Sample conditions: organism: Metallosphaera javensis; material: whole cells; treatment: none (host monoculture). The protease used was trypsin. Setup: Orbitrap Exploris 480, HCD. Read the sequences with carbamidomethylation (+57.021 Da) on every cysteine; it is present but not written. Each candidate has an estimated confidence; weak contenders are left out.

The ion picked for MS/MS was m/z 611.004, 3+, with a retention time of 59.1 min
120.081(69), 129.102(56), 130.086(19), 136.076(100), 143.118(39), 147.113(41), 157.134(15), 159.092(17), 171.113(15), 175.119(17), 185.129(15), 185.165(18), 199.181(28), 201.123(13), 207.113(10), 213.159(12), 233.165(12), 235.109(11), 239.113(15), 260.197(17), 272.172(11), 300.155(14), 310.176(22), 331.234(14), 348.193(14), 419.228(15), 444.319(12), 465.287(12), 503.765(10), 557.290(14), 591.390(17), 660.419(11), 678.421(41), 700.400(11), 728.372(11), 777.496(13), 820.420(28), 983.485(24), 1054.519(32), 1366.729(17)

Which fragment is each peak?
147.11 y1
260.20 y2
331.23 y3
444.32 y4
591.39 y5
678.42 y6
777.50 y7
1366.73 y12
465.29 b4
820.42 b7
983.49 b8
1054.52 b9
129.10 y1-H2O
130.09 y1-NH3
199.18 a2
143.12 internal-AV-CO
157.13 internal-LA-CO
171.11 internal-AV
185.13 internal-LA
207.11 internal-YA-CO
235.11 internal-YA
239.11 internal-TH
348.19 internal-SFL
419.23 internal-SFLA
120.08 Imm-F
136.08 Imm-Y

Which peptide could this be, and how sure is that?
{"IITHPEEYAVSFLALK": 0.99}

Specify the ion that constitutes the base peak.
m/z 136.076 is assigned as Imm-Y, that is, the immonium ion of tyrosine.